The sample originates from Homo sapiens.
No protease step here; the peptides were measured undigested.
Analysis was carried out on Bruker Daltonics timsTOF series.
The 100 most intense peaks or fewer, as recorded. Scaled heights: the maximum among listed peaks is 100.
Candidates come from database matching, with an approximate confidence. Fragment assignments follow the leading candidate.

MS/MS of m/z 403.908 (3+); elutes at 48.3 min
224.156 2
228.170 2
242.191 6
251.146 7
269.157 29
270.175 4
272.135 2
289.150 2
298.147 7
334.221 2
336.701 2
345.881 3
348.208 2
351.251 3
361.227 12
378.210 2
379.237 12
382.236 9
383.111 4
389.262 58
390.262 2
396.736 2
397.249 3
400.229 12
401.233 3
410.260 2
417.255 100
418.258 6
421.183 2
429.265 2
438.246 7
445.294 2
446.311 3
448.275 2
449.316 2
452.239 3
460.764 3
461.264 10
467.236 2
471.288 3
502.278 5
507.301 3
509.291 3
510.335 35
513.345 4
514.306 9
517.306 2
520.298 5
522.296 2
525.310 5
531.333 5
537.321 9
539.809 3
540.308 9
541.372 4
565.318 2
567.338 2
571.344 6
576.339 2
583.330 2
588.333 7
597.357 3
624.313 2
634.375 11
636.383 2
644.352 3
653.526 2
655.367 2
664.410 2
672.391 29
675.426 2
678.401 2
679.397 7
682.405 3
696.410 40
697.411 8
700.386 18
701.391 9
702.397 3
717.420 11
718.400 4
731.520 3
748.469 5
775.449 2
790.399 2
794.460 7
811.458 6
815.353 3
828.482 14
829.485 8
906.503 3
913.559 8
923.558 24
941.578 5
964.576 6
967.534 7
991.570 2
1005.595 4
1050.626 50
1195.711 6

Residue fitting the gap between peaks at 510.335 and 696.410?
The separation is 186.075, consistent with tryptophan (W) at residue mass 186.079.

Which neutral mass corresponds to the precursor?
M = (m/z − 1.00728) × 3 = 1208.702 Da.

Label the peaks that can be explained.
mz,ion
269.157,y2
382.236,y3
510.335,y4
696.410,y5
417.255,b3
514.306,b4
700.386,b5
828.482,b6
941.578,b7
471.288,b7 2+
539.809,b8 2+
251.146,y2-H2O
679.397,y5-NH3
400.229,b3-NH3
811.458,b6-NH3
923.558,b7-H2O
242.191,a2
389.262,a3
672.391,a5
913.559,a7
379.237,internal KLH
525.310,internal PWKL
565.318,internal WKLH
390.262,a3 isotope
401.233,b3-NH3 isotope
418.258,b3 isotope
697.411,y5 isotope
701.391,b5 isotope
702.397,b5 2nd isotope
829.485,b6 isotope

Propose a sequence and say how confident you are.
RLFPWKLHI - 0.99

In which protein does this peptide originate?
Neutrophil cytosol factor 4 (NCF4, Q15080), residues 318 to 326.

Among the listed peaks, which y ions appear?
y2, y3, y4 and y5.

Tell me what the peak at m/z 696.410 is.
The peak at m/z 696.410 is y5: the last 5 residues (WKLHI), charge 1+.

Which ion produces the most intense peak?
It is b3 at m/z 417.255: the first 3 residues (RLF), charge 1+.